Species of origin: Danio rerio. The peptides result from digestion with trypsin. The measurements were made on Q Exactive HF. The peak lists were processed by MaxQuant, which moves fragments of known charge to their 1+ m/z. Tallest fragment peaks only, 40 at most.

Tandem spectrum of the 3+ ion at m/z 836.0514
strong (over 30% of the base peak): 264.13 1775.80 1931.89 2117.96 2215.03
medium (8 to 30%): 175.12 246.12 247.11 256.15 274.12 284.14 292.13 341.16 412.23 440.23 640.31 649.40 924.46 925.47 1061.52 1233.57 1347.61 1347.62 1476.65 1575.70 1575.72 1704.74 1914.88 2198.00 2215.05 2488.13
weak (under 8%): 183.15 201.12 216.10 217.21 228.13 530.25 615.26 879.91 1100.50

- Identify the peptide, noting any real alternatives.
  QYPWGVAEVENGDHC[Carbamidomethyl]DFTLLR
Estimated confidence: 99%

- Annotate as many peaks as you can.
  175.12 is y1, 228.13 is internal-GVA, 256.15 is internal-PW-CO, 264.13 is a2, 274.12 is b2-H2O, 284.14 is internal-PW, 292.13 is b2, 341.16 is internal-PWG, 440.23 is internal-PWGV, 615.26 is b5-NH3, 640.31 is internal-PWGVAE, 649.40 is y5, 924.46 is y7, 1061.52 is y8, 1233.57 is y10, 1347.61 is y11, 1476.65 is y12, 1575.72 is y13, 1704.74 is y14, 1775.80 is y15, 1914.88 is y17-NH3, 1931.89 is y17, 2117.96 is y18, 2198.00 is y19-NH3, 2215.03 is y19

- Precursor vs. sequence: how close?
  A theoretical m/z of 836.0534 puts the error at -2.4 ppm.

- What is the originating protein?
  Septin-7 (septin7b, Q4V8R9), residues 260 to 280.

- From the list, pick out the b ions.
  b2.